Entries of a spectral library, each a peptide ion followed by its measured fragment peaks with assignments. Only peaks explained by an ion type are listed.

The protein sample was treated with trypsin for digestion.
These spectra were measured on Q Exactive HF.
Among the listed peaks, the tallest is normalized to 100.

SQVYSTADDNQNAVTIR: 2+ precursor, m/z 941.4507
- 175.119,9 "y1"
- 216.098,100 "b2"
- 315.166,38 "b3"
- 389.249,29 "y3"
- 1030.524,11 "y9"
- 1145.547,28 "y10"
- 1216.582,34 "y11"
- 1317.629,27 "y12"
- 1404.671,54 "y13"
- 1567.720,39 "y14"
P(correct): 99%

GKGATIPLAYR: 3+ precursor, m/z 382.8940
- 84.081,27 "imm(K-NH3)"
- 86.097,100 "imm(L/I)"
- 136.075,25 "imm(Y)"
- 175.120,30 "y1"
- 183.150,12 "IP-CO internal"
- 211.145,10 "IP internal"
- 310.181,37 "y5++"
- 338.181,10 "y2"
- 409.218,48 "y3"
- 415.227,10 "b5"
- 522.301,48 "y4"
- 528.313,10 "b6"
- 619.354,73 "y5"
P(correct): 99%

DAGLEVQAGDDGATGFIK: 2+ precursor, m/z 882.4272
- 129.066,10 "AG internal"
- 129.102,28 "y1-H2O"
- 143.118,16 "GL-CO internal"
- 147.113,10 "y1"
- 159.077,13 "a2"
- 171.113,16 "GL internal"
- 187.071,37 "b2"
- 215.139,51 "LE-CO internal"
- 228.134,12 "VQ internal"
- 242.149,15 "AGL internal"
- 243.134,32 "LE internal"
- 244.093,100 "b3"
- 300.155,9 "GLE internal"
- 329.182,32 "a4"
- 339.166,11 "b4-H2O"
- 357.176,41 "b4"
- 458.222,10 "a5"
- 464.288,15 "y4"
- 486.218,43 "b5"
- 557.295,13 "a6"
- 565.335,28 "y5"
- 585.284,12 "b6"
- 693.391,44 "y7"
- 980.469,91 "y10"
- 1051.503,77 "y11"
- 1161.547,11 "y12-H2O"
- 1162.548,52 "y12-NH3"
- 1179.566,42 "y12"
- 1278.631,37 "y13"
- 1407.661,31 "y14"
P(correct): 99%

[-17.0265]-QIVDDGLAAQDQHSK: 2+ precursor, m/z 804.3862
- 129.102,8 "y1-H2O"
- 215.102,14 "VD internal"
- 234.145,14 "y2"
- 288.082,15 "DDG internal"
- 296.197,10 "a3"
- 324.192,43 "b3"
- 330.129,16 "VDD internal"
- 371.202,31 "y3"
- 387.150,36 "VDDG internal"
- 439.220,8 "b4"
- 482.236,10 "y4-NH3"
- 499.263,12 "y4"
- 527.766,10 "y10++"
- 611.264,60 "b6"
- 614.291,25 "y5"
- 724.349,13 "b7"
- 725.331,15 "y6-NH3"
- 742.353,10 "y6"
- 795.374,13 "b8"
- 813.382,83 "y7"
- 884.419,100 "y8"
- 1054.523,41 "y10"
P(correct): 99%